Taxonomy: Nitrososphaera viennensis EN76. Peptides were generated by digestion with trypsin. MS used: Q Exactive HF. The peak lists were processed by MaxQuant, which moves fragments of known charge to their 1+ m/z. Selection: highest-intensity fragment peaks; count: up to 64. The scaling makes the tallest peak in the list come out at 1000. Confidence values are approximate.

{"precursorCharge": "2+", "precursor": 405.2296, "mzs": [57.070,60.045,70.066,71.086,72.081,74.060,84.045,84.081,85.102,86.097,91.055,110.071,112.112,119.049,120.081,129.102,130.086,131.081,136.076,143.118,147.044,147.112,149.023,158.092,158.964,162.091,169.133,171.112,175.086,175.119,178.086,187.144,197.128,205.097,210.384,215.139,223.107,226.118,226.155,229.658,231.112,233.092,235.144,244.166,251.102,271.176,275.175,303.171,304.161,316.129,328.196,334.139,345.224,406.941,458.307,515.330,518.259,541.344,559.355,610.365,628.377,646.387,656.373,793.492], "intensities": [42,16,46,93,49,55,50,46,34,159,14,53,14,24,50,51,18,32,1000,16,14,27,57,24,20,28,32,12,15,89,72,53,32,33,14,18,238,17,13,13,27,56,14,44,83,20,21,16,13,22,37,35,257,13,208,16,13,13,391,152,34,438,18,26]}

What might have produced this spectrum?
YSTIGIR
Chance of being right: 0.99
Next best: none

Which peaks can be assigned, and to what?
- 136.076: immonium Y
- 646.387: y6
- 559.355: y5
- 345.224: y3
- 223.107: a2
- 458.307: y4
- 86.097: immonium L/I
- 175.119: y1
- 251.102: b2
- 233.092: b2-H2O
- 74.060: immonium T
- 187.144: internal TI-CO
- 328.196: y3-NH3
- 334.139: b3-H2O
- 628.377: y6-H2O
- 197.128: internal TI-H2O
- 158.092: y1-NH3
- 271.176: y2-NH3
- 215.139: internal TI
- 143.118: internal IG-CO
- 60.045: immonium S
- 229.658: y4 2+
- 541.344: y5-H2O
- 171.112: internal IG

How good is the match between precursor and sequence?
Error in ppm: +0.4 (calculated m/z 405.2294).

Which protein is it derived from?
Uncharacterized protein (NVIE_024930, A0A060HNN1), residues 153 to 159.